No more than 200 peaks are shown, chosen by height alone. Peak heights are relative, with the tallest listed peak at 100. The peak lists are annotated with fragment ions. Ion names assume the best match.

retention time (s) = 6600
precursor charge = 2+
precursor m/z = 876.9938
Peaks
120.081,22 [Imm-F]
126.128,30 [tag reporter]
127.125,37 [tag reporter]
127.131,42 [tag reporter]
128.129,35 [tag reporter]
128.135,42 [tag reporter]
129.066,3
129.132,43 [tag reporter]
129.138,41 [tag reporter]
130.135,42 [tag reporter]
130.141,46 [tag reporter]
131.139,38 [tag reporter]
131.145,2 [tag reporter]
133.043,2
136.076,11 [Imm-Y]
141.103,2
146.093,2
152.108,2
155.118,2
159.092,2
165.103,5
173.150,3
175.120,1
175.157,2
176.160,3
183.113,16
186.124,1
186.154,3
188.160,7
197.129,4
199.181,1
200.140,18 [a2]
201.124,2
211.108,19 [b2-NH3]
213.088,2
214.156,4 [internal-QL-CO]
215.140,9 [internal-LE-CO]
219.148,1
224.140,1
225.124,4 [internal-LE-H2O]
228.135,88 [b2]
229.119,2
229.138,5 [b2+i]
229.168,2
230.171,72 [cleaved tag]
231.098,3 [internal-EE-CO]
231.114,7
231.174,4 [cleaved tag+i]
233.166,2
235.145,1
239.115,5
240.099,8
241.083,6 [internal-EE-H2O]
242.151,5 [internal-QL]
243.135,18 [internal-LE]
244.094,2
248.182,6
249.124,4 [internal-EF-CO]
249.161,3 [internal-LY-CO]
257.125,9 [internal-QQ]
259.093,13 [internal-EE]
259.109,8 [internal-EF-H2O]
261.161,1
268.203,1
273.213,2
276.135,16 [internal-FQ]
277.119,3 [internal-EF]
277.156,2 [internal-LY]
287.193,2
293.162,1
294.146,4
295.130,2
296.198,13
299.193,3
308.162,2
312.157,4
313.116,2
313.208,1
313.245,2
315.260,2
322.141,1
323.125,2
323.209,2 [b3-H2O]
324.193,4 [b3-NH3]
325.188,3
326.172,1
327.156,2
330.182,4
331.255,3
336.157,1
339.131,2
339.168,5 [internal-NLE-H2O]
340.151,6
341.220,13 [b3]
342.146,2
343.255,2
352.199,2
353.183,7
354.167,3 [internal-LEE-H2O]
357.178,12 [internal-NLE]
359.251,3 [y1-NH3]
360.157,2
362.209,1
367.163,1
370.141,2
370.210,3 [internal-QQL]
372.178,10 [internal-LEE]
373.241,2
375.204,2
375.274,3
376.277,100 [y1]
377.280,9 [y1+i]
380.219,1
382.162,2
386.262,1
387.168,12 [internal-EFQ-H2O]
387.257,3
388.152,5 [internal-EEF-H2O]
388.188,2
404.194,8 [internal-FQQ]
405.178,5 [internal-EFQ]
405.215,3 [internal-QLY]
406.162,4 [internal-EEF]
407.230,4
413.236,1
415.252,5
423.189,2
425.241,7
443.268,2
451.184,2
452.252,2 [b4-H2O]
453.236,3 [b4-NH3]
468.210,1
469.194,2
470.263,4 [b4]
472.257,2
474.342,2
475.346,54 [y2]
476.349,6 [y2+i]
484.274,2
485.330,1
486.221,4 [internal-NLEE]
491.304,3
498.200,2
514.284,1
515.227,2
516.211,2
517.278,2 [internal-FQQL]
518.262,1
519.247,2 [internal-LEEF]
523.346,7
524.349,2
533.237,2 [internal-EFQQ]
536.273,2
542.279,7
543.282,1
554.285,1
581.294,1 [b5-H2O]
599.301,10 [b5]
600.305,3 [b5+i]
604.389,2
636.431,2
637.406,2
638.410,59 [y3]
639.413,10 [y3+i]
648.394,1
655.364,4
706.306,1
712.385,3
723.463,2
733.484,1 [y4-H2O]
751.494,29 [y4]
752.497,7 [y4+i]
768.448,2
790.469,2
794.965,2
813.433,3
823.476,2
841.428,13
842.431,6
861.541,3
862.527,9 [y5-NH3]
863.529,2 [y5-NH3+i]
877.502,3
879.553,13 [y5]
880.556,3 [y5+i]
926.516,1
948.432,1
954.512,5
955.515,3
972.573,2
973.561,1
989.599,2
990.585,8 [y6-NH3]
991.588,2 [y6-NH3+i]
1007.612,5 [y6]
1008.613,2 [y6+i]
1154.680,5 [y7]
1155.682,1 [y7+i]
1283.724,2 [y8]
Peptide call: LNLEEFQQLYVK(tmt) [firm]
Mods: a TMT 6/10/11-plex tag on K12
Formula: C79[13C]4H130N17[15N]O23
Calculated mass: 1751.9661 Da
Precursor mass error: +4.0 ppm
Explained intensity: 78%
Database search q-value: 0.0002
From protein: Visinin-like protein 1 (Vsnl1, P62761)
Observed mass: 1751.973 Da

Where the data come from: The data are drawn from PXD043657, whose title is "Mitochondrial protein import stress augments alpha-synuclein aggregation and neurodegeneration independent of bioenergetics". The analysed material came from Mus musculus. Sample conditions: material: spinal cord, Triton X-100 insoluble fraction; extract: 0.5% Triton X-100 insoluble fraction. The proteins underwent trypsin digestion. The instrument in this experiment was Orbitrap Fusion Lumos.